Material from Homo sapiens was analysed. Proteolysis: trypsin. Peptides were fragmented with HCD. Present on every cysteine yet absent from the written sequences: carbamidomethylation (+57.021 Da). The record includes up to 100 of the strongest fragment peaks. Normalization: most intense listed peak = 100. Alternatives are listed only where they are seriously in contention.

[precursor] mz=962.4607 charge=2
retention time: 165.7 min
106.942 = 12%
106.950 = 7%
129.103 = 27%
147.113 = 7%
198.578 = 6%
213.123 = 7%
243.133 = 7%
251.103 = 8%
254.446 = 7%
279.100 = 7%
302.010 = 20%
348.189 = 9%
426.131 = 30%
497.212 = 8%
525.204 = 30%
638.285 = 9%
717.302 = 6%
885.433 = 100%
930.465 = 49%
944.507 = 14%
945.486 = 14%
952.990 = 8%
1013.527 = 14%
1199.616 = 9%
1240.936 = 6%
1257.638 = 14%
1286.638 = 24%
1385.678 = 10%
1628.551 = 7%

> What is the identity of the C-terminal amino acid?
Residue: lysine (K).

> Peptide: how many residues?
Peptide length = 17 residues.

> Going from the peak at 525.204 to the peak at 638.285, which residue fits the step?
The difference is 113.081, which corresponds to leucine or isoleucine (L/I), residue mass 113.084.

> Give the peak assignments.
[(885.433, "y9"), (930.465, "precursor-CH4SO++"), (525.204, "b4"), (426.131, "b3"), (129.103, "y1-H2O"), (1286.638, "y12"), (1013.527, "y10"), (348.189, "y4"), (1199.616, "y11"), (638.285, "b5"), (251.103, "a2"), (279.100, "b2"), (147.113, "y1")]

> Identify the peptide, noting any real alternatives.
DYM(ox)VISWKPPLDDGGSK (confidence 99%)

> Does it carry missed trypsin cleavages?
There are none.